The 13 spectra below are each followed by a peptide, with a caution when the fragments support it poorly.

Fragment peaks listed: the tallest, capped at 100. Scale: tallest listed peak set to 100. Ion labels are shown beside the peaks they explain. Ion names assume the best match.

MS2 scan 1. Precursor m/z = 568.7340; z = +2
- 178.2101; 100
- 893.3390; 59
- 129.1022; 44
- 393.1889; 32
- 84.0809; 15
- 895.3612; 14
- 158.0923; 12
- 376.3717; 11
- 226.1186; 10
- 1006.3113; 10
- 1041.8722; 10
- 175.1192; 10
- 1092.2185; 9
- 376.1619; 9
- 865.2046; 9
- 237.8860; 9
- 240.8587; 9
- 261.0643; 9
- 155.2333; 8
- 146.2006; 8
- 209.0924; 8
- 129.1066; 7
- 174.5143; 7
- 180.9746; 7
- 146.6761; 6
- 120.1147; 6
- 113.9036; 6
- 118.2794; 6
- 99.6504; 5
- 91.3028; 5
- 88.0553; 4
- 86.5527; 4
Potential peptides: no confident match

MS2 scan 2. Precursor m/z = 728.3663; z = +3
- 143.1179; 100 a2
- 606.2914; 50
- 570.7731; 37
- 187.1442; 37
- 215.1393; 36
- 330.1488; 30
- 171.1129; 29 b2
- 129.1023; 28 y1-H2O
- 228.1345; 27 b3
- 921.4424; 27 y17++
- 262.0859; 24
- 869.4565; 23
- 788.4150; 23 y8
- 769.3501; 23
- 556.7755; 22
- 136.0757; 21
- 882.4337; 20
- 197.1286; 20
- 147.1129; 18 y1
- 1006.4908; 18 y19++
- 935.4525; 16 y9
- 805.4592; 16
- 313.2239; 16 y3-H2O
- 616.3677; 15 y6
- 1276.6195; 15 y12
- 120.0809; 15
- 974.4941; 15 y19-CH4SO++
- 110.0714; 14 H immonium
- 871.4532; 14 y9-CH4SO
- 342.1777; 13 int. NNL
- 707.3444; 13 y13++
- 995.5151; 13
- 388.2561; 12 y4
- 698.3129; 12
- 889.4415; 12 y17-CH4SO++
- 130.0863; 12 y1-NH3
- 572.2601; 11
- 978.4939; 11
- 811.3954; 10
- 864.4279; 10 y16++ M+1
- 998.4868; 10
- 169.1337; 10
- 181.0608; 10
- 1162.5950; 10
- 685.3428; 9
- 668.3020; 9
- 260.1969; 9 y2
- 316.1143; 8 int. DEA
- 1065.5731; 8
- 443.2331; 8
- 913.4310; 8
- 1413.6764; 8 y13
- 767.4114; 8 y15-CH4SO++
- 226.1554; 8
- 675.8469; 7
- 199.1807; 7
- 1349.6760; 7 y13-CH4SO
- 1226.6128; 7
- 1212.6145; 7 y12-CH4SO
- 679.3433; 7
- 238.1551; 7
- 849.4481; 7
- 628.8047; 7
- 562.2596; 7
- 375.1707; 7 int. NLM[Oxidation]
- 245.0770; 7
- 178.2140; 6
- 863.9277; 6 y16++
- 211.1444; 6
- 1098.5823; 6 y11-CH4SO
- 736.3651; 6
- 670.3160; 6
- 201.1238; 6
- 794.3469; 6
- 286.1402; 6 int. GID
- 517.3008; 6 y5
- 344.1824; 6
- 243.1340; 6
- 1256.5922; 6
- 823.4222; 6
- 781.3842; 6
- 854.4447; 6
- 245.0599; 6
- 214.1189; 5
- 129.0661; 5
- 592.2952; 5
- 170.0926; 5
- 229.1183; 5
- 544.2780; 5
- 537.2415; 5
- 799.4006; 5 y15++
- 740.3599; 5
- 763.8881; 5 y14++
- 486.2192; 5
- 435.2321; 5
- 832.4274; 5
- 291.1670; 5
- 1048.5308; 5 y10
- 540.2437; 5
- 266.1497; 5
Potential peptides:
1. GLGIDEAIHNNLM[Oxidation]GDVEGALK via the M+1 peak (99%)
Formula: C92H152N26O33S
Calculated mass: 2181.0736 Da
Matched intensity: 43%

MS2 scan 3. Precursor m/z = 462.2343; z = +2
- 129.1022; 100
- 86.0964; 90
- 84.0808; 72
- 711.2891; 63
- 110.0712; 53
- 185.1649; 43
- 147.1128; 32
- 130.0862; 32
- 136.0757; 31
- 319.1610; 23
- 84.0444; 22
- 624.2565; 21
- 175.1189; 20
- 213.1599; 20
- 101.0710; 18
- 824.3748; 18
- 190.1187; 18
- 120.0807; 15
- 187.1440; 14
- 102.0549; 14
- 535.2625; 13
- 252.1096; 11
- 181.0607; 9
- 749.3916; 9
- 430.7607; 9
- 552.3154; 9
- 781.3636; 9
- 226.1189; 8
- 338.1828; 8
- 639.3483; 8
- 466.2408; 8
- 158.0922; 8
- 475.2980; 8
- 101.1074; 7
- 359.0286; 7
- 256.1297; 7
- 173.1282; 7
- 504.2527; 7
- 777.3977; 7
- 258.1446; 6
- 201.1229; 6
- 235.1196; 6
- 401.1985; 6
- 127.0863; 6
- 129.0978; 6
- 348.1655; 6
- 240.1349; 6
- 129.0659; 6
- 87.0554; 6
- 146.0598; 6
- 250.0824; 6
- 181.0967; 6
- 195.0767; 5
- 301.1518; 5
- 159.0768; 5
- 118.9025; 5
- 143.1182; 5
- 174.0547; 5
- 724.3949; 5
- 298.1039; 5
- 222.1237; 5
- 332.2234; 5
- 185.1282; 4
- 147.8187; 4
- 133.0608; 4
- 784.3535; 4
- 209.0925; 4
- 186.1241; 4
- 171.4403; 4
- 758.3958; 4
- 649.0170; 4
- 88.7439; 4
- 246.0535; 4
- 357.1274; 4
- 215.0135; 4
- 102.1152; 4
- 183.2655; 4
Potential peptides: unidentified

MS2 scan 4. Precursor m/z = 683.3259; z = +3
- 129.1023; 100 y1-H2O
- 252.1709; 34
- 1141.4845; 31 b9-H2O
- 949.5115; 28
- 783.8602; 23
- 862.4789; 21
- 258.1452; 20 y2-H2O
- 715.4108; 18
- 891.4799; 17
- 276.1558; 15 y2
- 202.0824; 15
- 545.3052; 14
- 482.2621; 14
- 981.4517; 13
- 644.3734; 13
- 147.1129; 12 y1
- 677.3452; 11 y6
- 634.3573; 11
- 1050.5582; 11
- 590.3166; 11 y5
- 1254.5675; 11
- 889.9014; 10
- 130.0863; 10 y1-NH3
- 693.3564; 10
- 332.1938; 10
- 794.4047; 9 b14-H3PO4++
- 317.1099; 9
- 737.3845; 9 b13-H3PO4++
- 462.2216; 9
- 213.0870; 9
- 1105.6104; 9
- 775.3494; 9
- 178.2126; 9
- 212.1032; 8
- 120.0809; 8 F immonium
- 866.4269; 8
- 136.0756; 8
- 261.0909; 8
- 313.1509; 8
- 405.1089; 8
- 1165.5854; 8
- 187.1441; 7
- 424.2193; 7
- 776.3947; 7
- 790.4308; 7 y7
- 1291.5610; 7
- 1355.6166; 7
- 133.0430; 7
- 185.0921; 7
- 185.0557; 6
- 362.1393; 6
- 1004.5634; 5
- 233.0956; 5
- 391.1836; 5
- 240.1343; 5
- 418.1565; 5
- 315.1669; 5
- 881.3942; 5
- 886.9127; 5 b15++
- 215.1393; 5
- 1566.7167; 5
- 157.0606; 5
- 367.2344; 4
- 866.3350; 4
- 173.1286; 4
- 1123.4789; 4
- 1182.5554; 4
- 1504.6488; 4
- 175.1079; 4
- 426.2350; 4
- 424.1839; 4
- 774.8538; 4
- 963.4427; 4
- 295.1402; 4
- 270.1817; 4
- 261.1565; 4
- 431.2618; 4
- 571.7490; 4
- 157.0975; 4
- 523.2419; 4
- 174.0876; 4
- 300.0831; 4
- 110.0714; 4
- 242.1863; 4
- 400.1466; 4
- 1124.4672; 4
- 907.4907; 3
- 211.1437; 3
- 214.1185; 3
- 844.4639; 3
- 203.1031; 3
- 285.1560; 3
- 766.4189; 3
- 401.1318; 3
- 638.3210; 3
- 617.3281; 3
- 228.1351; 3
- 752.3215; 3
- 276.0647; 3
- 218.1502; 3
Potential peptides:
1. KFN[Deamidated]S[Phospho]INNIM[Oxidation]VLSINSEK (50%)
2. KFNS[Phospho]INN[Deamidated]IM[Oxidation]VLSINSEK (20%)
3. KFNS[Phospho]IN[Deamidated]NIM[Oxidation]VLSINSEK (20%)

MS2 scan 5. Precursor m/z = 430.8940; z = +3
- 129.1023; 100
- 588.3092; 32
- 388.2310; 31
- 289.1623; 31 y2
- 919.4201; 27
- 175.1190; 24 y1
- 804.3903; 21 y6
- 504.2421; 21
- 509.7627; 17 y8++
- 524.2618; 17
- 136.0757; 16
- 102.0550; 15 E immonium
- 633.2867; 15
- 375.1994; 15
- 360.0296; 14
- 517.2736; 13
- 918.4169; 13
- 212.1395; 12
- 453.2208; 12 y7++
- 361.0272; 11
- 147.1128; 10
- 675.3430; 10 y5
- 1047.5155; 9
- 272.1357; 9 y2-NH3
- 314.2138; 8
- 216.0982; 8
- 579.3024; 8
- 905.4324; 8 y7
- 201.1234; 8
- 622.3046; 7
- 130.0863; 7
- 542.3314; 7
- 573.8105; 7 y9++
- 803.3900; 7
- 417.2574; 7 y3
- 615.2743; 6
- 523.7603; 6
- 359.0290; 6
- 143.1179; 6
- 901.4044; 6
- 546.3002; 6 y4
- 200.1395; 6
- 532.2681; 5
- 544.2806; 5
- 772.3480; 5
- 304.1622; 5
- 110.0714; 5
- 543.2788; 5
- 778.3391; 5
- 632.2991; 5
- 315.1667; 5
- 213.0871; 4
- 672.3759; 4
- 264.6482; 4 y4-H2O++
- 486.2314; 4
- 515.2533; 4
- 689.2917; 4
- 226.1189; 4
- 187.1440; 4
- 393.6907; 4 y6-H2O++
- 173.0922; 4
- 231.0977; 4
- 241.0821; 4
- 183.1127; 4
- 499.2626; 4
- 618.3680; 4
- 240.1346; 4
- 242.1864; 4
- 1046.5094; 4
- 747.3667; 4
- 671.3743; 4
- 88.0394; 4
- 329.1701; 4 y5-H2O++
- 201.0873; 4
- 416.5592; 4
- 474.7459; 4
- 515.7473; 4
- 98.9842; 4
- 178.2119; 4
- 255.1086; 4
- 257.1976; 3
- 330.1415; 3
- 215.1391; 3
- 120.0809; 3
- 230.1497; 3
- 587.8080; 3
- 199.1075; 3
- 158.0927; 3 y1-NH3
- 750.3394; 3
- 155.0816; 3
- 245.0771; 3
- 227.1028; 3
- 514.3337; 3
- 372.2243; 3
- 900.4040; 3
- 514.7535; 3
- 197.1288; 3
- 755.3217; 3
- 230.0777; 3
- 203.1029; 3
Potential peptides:
1. [Acetyl]-TKLTEEEKNR via the M+1 peak (99%)
Formula: C53H92N16O21
Calculated mass: 1288.6623 Da
Matched intensity: 22%

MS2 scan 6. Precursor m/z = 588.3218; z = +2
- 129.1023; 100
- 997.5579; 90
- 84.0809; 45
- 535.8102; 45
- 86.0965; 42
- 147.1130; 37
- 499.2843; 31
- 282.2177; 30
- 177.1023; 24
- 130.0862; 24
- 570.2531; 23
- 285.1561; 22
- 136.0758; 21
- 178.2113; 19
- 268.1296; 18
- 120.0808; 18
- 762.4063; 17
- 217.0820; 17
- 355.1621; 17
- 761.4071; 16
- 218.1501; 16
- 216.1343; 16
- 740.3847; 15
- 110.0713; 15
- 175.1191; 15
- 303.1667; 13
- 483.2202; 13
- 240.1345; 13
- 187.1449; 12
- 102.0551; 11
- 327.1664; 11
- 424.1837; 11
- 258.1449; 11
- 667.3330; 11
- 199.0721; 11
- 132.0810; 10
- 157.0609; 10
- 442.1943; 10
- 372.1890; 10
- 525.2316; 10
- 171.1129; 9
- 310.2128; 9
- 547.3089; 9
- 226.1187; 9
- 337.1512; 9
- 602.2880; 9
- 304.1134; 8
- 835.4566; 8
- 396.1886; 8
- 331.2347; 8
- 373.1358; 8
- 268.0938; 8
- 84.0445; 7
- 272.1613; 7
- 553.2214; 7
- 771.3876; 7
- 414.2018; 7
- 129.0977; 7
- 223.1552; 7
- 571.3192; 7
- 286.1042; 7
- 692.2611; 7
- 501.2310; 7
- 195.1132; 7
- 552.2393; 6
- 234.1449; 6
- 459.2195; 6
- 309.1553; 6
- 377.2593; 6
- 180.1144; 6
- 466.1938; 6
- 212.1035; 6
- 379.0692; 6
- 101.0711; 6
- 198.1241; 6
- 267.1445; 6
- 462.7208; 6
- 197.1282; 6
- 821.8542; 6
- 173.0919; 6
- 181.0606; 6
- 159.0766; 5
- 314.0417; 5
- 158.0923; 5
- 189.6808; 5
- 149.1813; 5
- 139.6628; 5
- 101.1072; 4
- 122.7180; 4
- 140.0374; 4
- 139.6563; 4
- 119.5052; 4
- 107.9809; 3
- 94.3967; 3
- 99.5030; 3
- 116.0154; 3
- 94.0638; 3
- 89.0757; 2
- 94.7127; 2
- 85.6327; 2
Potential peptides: no confident match

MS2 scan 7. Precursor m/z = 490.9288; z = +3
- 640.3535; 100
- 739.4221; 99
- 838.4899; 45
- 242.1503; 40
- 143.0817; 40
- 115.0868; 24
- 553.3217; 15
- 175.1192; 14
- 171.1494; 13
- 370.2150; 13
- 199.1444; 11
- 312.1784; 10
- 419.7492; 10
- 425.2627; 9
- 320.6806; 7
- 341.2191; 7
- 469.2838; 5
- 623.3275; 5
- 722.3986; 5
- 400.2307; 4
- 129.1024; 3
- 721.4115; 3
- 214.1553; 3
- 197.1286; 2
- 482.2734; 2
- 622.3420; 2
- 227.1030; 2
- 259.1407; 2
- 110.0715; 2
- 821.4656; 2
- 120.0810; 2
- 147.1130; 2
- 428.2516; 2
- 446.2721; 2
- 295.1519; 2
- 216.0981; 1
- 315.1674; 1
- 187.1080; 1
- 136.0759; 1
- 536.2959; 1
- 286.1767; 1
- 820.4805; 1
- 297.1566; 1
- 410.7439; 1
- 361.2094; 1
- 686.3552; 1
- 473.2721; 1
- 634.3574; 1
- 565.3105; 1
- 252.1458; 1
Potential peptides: none found

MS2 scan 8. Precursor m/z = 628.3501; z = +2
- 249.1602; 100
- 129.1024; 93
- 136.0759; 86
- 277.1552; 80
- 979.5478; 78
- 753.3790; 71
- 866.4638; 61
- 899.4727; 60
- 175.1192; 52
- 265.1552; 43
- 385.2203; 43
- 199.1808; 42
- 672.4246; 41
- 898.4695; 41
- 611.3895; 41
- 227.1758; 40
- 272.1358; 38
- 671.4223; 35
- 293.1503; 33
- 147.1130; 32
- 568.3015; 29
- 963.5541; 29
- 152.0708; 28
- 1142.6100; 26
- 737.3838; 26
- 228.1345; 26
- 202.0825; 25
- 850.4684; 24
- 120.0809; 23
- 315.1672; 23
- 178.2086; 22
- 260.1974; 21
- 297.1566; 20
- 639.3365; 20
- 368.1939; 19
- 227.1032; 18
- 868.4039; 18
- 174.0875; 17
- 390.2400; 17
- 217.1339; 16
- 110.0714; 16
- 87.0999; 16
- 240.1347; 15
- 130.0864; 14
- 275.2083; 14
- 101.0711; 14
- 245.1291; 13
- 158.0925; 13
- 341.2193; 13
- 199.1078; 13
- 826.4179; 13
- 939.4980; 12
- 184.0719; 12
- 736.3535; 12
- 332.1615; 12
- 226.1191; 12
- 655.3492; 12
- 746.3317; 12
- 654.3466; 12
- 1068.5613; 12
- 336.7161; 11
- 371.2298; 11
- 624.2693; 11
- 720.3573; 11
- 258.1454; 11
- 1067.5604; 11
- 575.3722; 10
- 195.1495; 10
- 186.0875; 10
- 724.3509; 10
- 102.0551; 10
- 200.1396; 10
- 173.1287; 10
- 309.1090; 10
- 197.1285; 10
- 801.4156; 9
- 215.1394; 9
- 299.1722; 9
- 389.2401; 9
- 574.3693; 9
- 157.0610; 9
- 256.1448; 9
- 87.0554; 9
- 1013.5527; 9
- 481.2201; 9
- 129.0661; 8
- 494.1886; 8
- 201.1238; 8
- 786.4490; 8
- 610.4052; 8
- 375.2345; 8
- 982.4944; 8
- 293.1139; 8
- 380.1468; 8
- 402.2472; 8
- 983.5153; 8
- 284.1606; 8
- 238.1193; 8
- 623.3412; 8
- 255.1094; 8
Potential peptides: unidentified

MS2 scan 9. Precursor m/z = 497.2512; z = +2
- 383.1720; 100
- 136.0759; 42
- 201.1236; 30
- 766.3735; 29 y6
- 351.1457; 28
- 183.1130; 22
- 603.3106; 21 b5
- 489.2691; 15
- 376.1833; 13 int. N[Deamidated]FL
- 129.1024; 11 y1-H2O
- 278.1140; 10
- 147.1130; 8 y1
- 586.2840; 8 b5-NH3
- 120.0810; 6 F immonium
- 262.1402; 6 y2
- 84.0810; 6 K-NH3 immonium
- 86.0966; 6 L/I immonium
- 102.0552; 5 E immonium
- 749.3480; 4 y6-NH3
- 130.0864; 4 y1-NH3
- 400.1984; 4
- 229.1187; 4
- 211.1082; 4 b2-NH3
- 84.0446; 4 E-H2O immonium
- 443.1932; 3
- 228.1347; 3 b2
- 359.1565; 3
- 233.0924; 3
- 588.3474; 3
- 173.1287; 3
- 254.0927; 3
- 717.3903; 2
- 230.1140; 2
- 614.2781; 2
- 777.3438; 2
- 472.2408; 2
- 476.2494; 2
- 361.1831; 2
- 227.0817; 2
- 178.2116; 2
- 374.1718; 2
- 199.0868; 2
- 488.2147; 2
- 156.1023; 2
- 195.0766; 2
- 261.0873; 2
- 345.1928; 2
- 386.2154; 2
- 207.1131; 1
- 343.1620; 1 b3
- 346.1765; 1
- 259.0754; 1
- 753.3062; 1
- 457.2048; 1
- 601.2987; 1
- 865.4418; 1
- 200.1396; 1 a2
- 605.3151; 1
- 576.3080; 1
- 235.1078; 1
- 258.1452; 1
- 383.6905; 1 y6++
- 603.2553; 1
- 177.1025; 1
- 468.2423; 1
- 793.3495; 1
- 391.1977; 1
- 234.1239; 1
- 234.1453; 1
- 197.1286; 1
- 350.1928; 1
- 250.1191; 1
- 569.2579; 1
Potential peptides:
1. INN[Deamidated]FLEN[Deamidated]K (98%)
Formula: C44H68N10O16
Calculated mass: 992.4815 Da
Matched intensity: 30%

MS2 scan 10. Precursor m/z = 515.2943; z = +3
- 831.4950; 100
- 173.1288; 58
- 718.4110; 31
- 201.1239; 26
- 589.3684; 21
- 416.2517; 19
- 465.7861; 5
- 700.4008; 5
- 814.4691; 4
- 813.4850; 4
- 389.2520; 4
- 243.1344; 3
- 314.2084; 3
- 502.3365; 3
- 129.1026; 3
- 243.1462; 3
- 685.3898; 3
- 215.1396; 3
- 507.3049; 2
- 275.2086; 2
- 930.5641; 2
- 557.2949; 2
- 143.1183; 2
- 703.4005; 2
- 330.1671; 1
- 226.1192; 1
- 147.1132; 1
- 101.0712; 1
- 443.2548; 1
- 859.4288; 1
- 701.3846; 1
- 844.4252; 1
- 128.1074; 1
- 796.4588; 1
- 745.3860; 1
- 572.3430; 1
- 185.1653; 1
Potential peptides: no confident match

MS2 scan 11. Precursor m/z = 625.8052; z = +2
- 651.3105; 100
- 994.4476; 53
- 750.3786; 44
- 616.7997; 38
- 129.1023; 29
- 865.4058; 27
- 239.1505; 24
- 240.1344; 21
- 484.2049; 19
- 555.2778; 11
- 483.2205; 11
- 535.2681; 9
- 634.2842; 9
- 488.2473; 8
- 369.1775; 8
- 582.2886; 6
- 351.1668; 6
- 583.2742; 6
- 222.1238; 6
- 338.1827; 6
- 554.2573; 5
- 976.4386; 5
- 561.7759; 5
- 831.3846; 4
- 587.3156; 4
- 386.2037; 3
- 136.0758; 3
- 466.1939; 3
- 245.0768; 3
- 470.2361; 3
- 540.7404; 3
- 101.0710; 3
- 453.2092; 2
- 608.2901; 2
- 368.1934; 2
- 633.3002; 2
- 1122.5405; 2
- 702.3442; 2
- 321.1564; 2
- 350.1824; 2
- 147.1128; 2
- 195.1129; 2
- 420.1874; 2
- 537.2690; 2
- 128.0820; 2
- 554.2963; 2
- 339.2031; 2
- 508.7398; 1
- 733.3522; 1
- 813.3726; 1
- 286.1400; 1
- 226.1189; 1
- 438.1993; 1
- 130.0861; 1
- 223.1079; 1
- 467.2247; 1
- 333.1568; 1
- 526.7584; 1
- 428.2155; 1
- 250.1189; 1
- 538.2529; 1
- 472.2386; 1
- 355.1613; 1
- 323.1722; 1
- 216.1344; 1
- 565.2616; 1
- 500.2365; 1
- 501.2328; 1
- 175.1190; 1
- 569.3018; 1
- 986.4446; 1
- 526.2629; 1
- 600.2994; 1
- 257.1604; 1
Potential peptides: none found

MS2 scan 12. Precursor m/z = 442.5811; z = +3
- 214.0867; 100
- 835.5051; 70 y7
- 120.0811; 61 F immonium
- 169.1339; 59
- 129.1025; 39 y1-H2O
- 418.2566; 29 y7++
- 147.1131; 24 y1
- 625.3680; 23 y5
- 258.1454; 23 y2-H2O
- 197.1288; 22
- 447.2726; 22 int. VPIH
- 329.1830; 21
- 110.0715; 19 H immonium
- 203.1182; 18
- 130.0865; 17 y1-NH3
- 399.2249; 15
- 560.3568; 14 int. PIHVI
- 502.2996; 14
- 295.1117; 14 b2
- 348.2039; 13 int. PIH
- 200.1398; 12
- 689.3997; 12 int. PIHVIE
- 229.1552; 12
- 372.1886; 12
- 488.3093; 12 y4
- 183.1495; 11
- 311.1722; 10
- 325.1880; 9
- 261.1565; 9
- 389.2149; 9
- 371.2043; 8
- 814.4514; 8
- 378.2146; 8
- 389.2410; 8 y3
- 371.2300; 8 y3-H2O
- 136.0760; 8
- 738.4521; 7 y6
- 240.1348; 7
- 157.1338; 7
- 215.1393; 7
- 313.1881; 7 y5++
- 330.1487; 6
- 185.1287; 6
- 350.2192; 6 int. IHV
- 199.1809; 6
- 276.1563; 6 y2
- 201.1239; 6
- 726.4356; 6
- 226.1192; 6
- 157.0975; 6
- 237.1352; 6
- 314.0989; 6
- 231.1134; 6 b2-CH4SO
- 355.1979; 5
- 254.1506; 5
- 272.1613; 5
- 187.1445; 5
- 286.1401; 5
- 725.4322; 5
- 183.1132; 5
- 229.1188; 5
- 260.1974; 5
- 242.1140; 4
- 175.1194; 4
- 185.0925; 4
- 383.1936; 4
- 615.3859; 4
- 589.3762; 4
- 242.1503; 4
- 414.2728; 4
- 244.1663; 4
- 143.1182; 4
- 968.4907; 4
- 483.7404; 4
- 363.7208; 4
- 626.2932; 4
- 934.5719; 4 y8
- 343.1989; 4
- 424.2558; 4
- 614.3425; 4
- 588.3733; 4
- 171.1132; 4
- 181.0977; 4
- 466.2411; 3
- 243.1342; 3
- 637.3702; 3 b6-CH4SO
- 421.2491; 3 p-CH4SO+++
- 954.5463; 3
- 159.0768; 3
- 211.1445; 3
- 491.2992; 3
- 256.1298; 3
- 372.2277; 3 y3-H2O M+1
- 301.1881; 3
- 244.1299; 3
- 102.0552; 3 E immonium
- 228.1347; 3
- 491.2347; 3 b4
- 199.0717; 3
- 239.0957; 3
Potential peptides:
1. FM[Oxidation]PVPIHVIEK (99%)
Formula: C63H100N14O15S
Calculated mass: 1324.7213 Da
Matched intensity: 43%

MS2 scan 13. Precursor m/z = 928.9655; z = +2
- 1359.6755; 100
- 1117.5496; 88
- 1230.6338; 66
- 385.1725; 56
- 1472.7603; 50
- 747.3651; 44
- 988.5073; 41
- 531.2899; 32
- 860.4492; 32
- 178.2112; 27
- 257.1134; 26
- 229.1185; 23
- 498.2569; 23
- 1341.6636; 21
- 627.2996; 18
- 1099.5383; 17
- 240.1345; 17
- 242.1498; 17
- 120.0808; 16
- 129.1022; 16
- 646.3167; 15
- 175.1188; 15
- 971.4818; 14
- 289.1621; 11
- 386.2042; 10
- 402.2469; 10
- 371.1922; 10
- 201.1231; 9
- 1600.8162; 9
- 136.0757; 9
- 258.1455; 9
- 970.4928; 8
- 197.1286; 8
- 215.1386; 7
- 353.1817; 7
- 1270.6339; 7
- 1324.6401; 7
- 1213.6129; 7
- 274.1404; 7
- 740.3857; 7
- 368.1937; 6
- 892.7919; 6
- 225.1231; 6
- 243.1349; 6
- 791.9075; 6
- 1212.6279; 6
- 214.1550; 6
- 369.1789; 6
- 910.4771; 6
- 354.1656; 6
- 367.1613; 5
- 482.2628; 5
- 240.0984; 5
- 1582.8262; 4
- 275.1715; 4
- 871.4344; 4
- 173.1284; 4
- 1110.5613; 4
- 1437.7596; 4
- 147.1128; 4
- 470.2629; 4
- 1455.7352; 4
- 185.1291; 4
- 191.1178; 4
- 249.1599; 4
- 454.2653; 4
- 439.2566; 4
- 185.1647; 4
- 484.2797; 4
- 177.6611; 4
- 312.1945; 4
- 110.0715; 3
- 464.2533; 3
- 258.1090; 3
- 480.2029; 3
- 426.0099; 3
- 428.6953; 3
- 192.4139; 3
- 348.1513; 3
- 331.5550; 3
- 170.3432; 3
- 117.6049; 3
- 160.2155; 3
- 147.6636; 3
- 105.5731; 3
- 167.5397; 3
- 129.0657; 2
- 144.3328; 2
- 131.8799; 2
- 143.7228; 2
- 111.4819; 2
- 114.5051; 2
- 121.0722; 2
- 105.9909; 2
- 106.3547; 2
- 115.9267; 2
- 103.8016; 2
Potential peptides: unknown

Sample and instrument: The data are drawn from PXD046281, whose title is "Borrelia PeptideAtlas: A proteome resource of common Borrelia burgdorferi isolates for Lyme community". Species sampled: Borreliella burgdorferi. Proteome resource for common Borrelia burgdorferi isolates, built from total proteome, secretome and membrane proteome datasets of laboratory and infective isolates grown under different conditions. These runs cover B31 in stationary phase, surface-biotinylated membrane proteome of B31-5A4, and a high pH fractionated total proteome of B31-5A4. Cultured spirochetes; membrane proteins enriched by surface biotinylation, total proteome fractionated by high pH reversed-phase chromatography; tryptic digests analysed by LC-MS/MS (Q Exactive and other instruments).